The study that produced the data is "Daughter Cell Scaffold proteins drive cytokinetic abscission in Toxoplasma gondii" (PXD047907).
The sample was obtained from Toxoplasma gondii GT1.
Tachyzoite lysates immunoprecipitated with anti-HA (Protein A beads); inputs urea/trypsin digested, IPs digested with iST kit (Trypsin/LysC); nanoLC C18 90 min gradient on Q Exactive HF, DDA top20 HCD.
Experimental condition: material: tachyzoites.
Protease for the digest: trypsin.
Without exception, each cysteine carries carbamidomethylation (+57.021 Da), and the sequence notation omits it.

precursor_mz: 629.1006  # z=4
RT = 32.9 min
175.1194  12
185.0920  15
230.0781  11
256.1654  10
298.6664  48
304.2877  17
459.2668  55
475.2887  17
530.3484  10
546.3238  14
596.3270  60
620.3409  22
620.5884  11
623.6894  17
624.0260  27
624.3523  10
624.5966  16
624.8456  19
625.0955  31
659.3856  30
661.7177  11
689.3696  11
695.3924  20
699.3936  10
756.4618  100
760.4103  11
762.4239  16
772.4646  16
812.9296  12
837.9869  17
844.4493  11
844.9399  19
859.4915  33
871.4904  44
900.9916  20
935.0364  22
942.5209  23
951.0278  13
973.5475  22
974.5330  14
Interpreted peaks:
- y1, 175.12
- y4, 459.27
- y5, 596.33
- y5(2+), 298.67
- y6, 695.39
- y15(2+), 837.99
- y17(2+), 935.04
- y17(3+), 623.69
- y19(3+), 699.39
- b16-H2O(2+), 844.45
- b16-NH3(2+), 844.94
- b17-H2O(2+), 900.99
- b18-NH3(2+), 951.03
- p-H2O(4+), 624.60
- p-NH3(4+), 624.85
- y17(3+) 13C, 624.03
- p-NH3(4+) 13C, 625.10
Putative IDs:
#1 QTTSNIGHLQRPTISALVHGLNR - probable, 90%
PTMs: none
Elemental formula: C107H181N37O33
Theoretical neutral mass: 2512.3623 Da
Mass error: +4.4 ppm
Cleavages seen: 7 of 22
Species: Toxoplasma gondii
Stretches of unproven order: Q1-S4, N5-I6, G7-H8, L9-L17, G20-N22